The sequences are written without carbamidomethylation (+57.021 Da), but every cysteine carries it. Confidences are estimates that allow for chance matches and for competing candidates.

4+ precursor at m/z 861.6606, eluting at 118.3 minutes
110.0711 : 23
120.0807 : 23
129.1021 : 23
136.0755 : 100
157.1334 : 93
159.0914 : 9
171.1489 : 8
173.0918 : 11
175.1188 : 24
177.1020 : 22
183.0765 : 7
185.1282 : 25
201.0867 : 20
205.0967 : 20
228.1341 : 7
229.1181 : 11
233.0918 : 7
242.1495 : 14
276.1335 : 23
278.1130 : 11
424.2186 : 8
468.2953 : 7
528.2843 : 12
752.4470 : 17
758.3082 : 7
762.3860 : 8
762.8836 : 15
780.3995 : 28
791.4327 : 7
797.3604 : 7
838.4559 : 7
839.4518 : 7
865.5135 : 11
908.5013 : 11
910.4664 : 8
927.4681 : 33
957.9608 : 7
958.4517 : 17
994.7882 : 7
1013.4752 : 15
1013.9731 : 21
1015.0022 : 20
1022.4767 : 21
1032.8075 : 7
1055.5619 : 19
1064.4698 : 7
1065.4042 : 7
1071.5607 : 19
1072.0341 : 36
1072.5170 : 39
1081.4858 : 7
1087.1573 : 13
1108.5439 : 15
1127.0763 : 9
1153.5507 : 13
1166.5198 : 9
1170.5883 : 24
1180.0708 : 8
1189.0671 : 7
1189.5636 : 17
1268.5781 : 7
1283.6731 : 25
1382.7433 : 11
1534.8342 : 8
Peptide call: AIYNSGQDHVQNEENYAQVLDKFGSNFLSR, probability 90%
Modifications: none
Chemical formula: C150H223N43O51
Calculated mass: 3442.6178 Da
Error: -1.3 ppm
Intensity explained: 45%
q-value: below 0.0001
Annotated peaks: {"136.0755": "immonium Y", "157.1334": "a2", "927.4681": "y8", "780.3995": "y7", "185.1282": "b2", "1283.6731": "y11", "175.1188": "y1", "1170.5883": "y10", "110.0711": "immonium H", "120.0807": "immonium F", "1055.5619": "y9", "528.2843": "y9 2+", "278.1130": "YN internal", "1382.7433": "y12", "229.1181": "LD internal", "762.3860": "y7-H2O", "1180.0708": "y20 2+", "1032.8075": "y27 3+", "228.1341": "VQ internal"}
Another precursor seems to contribute: GFAYVQFEDVRDAEDALHNLDR, charge 3, m/z 860.74; its peaks: b2 205.0967, b3 276.1335, y7 838.4559, y10 1153.5507, y11 1268.5781

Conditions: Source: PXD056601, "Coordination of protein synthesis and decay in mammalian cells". The sample was sourced from Mus musculus. The sample was digested using trypsin. Instrument and fragmentation method: Orbitrap Exploris 480, HCD.